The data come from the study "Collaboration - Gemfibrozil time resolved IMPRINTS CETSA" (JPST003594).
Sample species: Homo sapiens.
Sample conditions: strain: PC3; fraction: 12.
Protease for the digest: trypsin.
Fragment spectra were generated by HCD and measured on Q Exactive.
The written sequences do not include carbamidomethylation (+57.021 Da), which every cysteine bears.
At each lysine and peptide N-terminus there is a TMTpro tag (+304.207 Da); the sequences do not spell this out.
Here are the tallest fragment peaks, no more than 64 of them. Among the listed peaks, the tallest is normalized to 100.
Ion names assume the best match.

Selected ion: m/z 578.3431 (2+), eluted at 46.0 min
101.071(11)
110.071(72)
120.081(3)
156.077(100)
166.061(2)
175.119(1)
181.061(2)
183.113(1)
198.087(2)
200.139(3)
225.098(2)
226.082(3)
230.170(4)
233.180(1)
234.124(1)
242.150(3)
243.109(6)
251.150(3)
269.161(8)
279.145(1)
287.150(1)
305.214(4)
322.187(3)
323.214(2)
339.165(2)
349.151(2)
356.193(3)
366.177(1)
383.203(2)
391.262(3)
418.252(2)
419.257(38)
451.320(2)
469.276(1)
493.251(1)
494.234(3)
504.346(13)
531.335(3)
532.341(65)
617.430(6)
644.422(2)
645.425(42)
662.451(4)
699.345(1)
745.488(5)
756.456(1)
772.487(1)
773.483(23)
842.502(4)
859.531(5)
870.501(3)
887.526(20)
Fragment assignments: 101.071 -> Imm-Q; 110.071 -> Imm-H; 156.077 -> y1; 242.150 -> internal LQ; 243.109 -> internal QN; 251.150 -> y2-H2O; 269.161 -> y2; 305.214 -> tag ion; 356.193 -> internal LQN; 366.177 -> y3-NH3; 383.203 -> y3; 391.262 -> a1; 419.257 -> b1; 469.276 -> internal LLQN; 493.251 -> y4-H2O; 494.234 -> y4-NH3; 504.346 -> a2; 532.341 -> b2; 617.430 -> a3; 645.425 -> b3; 745.488 -> a4; 756.456 -> b4-NH3; 773.483 -> b4; 859.531 -> a5; 870.501 -> b5-NH3; 887.526 -> b5
Candidate sequences:
1. NLLQNIH (confidence 99%)
Formula: C45[13C]7H87N13[15N]2O14
Error: -1.4 ppm
Matched intensity: 89%
Cleavages seen: 6 of 6
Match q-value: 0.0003